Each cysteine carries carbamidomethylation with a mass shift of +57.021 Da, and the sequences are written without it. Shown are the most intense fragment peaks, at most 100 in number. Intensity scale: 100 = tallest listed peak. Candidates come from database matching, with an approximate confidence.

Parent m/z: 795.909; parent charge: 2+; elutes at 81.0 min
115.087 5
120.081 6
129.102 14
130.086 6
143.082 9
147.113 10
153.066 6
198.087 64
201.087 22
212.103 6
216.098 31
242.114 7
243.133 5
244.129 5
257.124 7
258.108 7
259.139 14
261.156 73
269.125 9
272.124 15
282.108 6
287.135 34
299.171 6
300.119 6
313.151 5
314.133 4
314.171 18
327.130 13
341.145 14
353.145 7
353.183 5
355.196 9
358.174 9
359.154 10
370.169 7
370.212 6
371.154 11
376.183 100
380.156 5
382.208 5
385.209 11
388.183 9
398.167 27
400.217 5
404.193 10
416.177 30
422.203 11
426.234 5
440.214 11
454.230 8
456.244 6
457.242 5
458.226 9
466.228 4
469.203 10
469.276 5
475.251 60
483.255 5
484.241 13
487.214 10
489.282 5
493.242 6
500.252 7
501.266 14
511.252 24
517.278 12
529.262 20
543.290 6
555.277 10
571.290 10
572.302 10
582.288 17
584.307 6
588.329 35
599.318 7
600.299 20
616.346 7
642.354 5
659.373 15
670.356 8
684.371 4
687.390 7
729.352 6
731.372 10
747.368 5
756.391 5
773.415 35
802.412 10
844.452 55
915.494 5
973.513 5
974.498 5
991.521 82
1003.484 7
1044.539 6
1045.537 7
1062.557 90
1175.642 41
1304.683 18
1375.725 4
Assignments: 147.113 y1 +K, 261.156 y2 +N, 376.183 y3 +N(+0.98), 475.251 y4 +V, 588.329 y5 +L, 659.373 y6 +A, 773.415 y7 +N, 844.452 y8 +A, 991.521 y9 +F, 1062.557 y10 +A, 1175.642 y11 +L, 1304.683 y12 +E, 1375.725 y13 +A, 216.098 b3 +GSA, 287.135 b4 +A, 416.177 b5 +E, 529.262 b6 +L, 600.299 b7 +A, 747.368 b8 +F, 1003.484 b11 +ANA, 129.102 y1-H2O, 130.086 y1-NH3, 244.129 y2-NH3, 358.174 y3-H2O, 359.154 y3-NH3, 457.242 y4-H2O, 458.226 y4-NH3, 756.391 y7-NH3, 974.498 y9-NH3, 1045.537 y10-NH3, 198.087 b3-H2O, 269.125 b4-H2O, 398.167 b5-H2O, 511.252 b6-H2O, 582.288 b7-H2O, 729.352 b8-H2O, 259.139 a4, 388.183 a5, 501.266 a6, 572.302 a7, 115.087 internal AA-CO, 143.082 internal AA, 201.087 internal AE, 243.133 internal EL, 257.124 internal ANA, 272.124 internal AAE, 299.171 internal NAL, 314.171 internal AEL, 385.209 internal AAEL, 404.193 internal AFAN, 120.081 Imm-F
Possible identities:
* GSAAELAFANALVN(+0.98)NK, 95%
Calculated mass: 1589.8049 Da
Bonds covered: 13 of 15
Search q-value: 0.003
Stretches of unproven order: G1-A3

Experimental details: The sample was obtained from Methylocystis hydrogenophila. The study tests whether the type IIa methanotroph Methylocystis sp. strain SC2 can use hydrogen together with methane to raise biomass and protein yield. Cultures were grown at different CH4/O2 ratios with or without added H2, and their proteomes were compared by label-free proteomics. Sample conditions: strain: SC2; material: cells. The peptides come from proteins digested with trypsin. These spectra were measured on Q Exactive.